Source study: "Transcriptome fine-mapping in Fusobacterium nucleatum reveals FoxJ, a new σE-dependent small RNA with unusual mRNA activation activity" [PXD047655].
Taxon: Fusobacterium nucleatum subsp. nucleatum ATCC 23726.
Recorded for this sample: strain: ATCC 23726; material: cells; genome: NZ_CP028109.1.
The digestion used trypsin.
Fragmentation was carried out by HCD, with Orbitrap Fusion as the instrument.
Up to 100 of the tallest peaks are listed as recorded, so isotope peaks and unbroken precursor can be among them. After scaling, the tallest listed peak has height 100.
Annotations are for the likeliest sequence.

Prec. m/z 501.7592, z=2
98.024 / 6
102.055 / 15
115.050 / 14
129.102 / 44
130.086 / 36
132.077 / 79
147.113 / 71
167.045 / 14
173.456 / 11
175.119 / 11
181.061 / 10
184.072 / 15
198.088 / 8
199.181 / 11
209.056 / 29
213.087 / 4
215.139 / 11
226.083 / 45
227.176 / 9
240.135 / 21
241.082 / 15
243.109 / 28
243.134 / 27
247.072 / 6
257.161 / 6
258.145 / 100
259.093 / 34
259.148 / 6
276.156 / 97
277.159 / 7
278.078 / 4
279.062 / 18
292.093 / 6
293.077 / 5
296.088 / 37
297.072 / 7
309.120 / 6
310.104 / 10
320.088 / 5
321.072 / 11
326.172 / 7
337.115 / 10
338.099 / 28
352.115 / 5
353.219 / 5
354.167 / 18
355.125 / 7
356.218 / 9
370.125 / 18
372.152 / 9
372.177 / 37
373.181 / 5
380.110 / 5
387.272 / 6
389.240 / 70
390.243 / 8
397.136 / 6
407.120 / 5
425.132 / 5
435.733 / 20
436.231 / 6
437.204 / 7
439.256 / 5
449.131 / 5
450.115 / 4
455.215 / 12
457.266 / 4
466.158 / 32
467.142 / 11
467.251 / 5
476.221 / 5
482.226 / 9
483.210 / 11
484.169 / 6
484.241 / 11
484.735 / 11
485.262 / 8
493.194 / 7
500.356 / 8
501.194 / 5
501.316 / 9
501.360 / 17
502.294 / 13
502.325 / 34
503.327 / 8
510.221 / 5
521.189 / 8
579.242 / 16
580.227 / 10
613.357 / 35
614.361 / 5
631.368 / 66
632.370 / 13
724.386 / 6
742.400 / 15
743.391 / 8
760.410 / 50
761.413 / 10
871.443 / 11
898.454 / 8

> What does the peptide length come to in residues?
It contains 8 residues.

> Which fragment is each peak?
y1 (147.113), y2 (276.156), y3 (389.240), y5 (631.368), y6 (760.410), b2 (243.109), b3 (372.152), y1-H2O (129.102), y1-NH3 (130.086), y2-H2O (258.145), y5-H2O (613.357), y6-H2O (742.400), y6-NH3 (743.391), y7-NH3 (871.443), y7-H2O++ (435.733), b2-NH3 (226.083), b3-NH3 (355.125), b4-NH3 (484.169), internal LI-CO (199.181), internal EL-CO (215.139), internal LI (227.176), internal EE-H2O (241.082), internal EL (243.134), internal EE (259.093), internal EEL-H2O (354.167), internal ELI (356.218), internal EEL (372.177), internal EELI (485.262), imm(E) (102.055), y2-H2O M+1 (259.148), y2 M+1 (277.159), internal EEL M+1 (373.181), y3 M+1 (390.243), y7-H2O++ M+1 (436.231), y5-H2O M+1 (614.361), y5 M+1 (632.370), y6 M+1 (761.413)

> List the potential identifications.
NQEELIEK
Conf.: 0.99

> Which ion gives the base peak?
For m/z 258.145, the assignment is y2-H2O: the last 2 residues (EK), charge 1+ after loss of water.

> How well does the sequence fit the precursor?
Theory gives m/z 501.7587; the error is then +0.9 ppm.